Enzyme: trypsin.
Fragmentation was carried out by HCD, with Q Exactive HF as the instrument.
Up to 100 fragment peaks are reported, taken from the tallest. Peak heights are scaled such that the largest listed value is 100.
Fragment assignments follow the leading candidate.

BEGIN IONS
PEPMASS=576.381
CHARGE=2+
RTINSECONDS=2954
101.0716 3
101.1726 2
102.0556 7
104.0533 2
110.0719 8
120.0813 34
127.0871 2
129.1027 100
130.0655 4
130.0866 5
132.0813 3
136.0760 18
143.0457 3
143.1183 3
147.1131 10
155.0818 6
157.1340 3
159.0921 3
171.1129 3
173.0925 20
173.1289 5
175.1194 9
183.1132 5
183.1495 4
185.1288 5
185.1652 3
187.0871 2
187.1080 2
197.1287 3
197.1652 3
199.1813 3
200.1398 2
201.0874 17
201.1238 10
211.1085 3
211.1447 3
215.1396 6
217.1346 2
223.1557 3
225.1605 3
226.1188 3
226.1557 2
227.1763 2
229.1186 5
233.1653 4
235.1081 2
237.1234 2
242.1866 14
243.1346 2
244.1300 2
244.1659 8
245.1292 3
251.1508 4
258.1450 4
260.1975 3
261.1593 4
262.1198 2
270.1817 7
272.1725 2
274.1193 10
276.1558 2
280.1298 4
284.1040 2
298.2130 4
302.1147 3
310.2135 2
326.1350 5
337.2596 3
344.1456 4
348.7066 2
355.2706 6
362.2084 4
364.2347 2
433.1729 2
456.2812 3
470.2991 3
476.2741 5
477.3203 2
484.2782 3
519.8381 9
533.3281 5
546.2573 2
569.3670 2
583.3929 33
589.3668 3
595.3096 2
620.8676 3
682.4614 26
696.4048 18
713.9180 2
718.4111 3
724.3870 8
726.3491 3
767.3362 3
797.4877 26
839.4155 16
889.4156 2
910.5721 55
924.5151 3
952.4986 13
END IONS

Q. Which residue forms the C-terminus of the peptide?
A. Arginine, written R.

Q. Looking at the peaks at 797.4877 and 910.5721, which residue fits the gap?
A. It works out to 113.0844, which fits leucine or isoleucine (L/I) (residue mass 113.0841).

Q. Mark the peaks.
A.
175.1194  y1+
583.3929  y5+
682.4614  y6+
797.4877  y7+
910.5721  y8+
519.8381  y9++
242.1866  b2+
355.2706  b3+
470.2991  b4+
569.3670  b5+
225.1605  b2-NH3+
337.2596  b3-H2O+
310.2135  internal-VPI
456.2812  internal-KLDV

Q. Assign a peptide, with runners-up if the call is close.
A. LKLDVPIVVR, 99%

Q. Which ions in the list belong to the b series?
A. b2, b3, b4 and b5.

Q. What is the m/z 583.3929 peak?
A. Ion y5+ is the peak at m/z 583.3929: the last 5 residues (PIVVR), charge 1+.